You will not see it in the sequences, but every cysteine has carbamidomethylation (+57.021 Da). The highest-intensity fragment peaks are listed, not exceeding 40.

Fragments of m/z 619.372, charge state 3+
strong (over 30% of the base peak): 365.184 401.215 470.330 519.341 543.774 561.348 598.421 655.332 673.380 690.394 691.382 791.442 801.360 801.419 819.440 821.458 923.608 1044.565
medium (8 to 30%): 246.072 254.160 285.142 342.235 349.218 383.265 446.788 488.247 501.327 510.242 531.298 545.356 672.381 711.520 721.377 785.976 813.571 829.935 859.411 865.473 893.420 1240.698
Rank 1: EPRPPLEPQTIKPILK (prob. 0.90)
Modifications: none
Calculated mass: 1855.0931 Da
Share of listed intensity explained: 47%
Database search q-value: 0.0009
From protein: Stalled ribosome sensor GCN1 (Gcn1, E9PVA8)
Residues: 2580-2595
Taxon: Mus musculus
Residues whose order the peaks leave open: E1-L6, P8-Q9, P13-K16
Peaks accounted for:
401.22: b7-H2O^2
470.33: y4
519.34: y9^2
598.42: y5
672.38: b6-H2O
673.38: b6-NH3
690.39: b6
711.52: y6
791.44: a7
801.42: b7-H2O
819.44: b7
923.61: y8-NH3
1044.57: b9

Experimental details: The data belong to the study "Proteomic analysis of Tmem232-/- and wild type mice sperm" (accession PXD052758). The sample is from Mus musculus. The protein sample was treated with trypsin for digestion. The mass spectrometer was timsTOF Pro. The software merged each recognised isotope cluster into one peak at charge 1.